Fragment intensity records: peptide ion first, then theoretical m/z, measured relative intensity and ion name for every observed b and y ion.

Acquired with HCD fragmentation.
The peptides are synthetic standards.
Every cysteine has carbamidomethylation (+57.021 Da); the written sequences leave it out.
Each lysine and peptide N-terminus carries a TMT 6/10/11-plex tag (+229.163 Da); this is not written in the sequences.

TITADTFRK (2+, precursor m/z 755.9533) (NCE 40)
331.218|619 [b1]
376.276|999 [y1]
390.750|220 [y4++]
444.302|280 [b2]
532.377|60 [y2]
534.306|40 [y7++]
545.350|260 [b3]
568.319|50 [b8++]
616.387|110 [b4]
679.445|60 [y3]
731.414|619 [b5]
780.493|769 [y4]
832.461|130 [b6]
895.520|80 [y5]
966.557|110 [y6]
979.530|110 [b7]
1067.605|260 [y7]
1135.631|70 [b8]
1180.689|200 [y8]

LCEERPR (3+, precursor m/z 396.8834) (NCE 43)
136.589|50 [y2++]
175.119|999 [y1]
214.640|70 [y3++]
272.172|689 [y2]
279.161|220 [y4++]
343.254|440 [b1]
423.698|120 [y6++]
428.273|40 [y3]
503.285|200 [b2]
632.328|70 [b3]
761.370|40 [b4]

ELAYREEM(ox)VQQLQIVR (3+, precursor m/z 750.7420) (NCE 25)
175.119|999 [y1]
274.187|130 [y2]
359.213|270 [b1]
387.271|130 [y3]
431.753|170 [b5++]
472.297|70 [b2]
496.274|190 [b6++]
515.330|170 [y4]
543.334|200 [b3]
560.795|869 [b7++]
628.414|150 [y5]
634.313|170 [b8++]
683.847|190 [b9++]
706.397|140 [b4]
747.877|260 [b10++]
756.473|200 [y6]
811.906|370 [b11++]
854.446|90 [y13++]
868.448|450 [b12++]
884.531|350 [y7]
889.965|110 [y14++]
932.477|679 [b13++]
946.507|949 [y15++]
983.600|240 [y8]
989.019|599 [b14++]
1038.553|889 [b15++]
1130.635|290 [y9]

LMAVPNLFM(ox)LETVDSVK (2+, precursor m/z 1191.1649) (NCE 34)
343.254|170 [b1]
376.276|220 [y1]
474.295|230 [b2]
475.344|40 [y2]
545.332|759 [b3]
562.376|370 [y3]
644.400|999 [b4]
677.403|120 [y4]
776.472|60 [y5]
855.496|40 [b6]
869.468|30 [y13++]
877.519|110 [y6]
968.580|50 [b7]
1006.562|70 [y7]
1115.648|40 [b8]
1119.646|40 [y8]
1262.684|10 [b9]
1266.681|20 [y9]
1413.750|10 [y10]
1737.929|50 [y13]

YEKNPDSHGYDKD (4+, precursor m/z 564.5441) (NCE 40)
134.045|10 [y1]
393.234|40 [b1]
440.271|60 [b3++]
477.254|40 [b8+++]
482.240|80 [y6++]
491.303|270 [y2]
496.261|90 [b9+++]
497.292|350 [b4++]
522.276|40 [b2]
525.756|70 [y7++]
545.818|30 [b5++]
588.958|60 [b11+++]
603.332|999 [b6++]
606.330|230 [y3]
646.848|450 [b7++]
715.377|30 [b8++]
743.888|20 [b9++]
769.393|180 [y4]
826.414|470 [y5]
963.473|20 [y6]
1050.505|60 [y7]